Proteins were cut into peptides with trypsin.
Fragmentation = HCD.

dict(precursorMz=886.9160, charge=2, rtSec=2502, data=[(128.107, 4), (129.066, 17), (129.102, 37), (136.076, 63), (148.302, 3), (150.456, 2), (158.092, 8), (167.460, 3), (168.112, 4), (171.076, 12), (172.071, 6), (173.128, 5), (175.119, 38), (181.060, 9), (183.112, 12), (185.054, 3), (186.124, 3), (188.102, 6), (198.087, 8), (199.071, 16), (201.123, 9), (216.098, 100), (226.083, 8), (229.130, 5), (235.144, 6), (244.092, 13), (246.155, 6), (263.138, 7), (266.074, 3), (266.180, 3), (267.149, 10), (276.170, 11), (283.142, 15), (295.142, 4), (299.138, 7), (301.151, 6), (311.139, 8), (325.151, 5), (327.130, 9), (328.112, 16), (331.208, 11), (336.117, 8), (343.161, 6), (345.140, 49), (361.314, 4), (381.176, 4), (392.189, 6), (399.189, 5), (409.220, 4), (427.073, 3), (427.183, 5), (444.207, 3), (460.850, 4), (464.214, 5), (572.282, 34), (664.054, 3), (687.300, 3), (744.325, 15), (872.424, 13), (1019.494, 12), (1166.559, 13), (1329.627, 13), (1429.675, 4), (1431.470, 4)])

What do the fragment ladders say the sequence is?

Precursor m/z 886.9160, charge 2+, neutral mass 1771.817 Da.

The y ladder begins at 19.018 (water plus a proton) and is read from the C-terminus:
y1 175.119: +156.101 = R
y2 246.155: +71.036 = A
y3 409.220: +163.065 = Y
y4 572.282: +163.062 = Y
y6 744.325: +172.043 = a gap that fits D + G (order open)
y7 872.424: +128.099 = K
y8 1019.494: +147.070 = F
y9 1166.559: +147.065 = F
y10 1329.627: +163.068 = Y
Intact peptide (MH+) less the final y ion: 443.20 = residues left unassigned

b ladder from the N-terminus, baseline proton = 1.007:
b2 216.098: +215.091 = a gap that fits N + T, or Q + S (order open)
b3 345.140: +129.042 = E
b4 444.207: +99.067 = V

So far the sequence reads [gap 215.091]EVYFFK[gap 172.043]YYAR, with masses in place of the unread parts.

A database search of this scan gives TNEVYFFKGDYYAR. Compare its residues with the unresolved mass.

TN accounts for the 215.091 gap (calc. 215.091).
GD accounts for the 172.043 gap (calc. 172.048).
Calculated mass 1771.821 Da; observed 1771.817 Da.

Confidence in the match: firm, 99%
Interpreted peaks: 175.12 -> y1; 246.16 -> y2; 409.22 -> y3; 572.28 -> y4; 744.33 -> y6; 872.42 -> y7; 1019.49 -> y8; 1166.56 -> y9; 1329.63 -> y10; 216.10 -> b2; 345.14 -> b3; 444.21 -> b4; 158.09 -> y1-NH3; 229.13 -> y2-NH3; 392.19 -> y3-NH3; 198.09 -> b2-H2O; 199.07 -> b2-NH3; 327.13 -> b3-H2O; 328.11 -> b3-NH3; 427.18 -> b4-NH3; 188.10 -> a2; 186.12 -> int KG; 226.08 -> int NE-H2O; 235.14 -> int VY-CO; 244.09 -> int NE; 263.14 -> int VY; 267.15 -> int FF-CO; 276.17 -> int FK; 283.14 -> int YF-CO; 295.14 -> int FF; 301.15 -> int KGD; 311.14 -> int YF; 325.15 -> int NEV-H2O; 336.12 -> int GDY; 343.16 -> int NEV; 464.21 -> int KGDY; 136.08 -> imm(Y)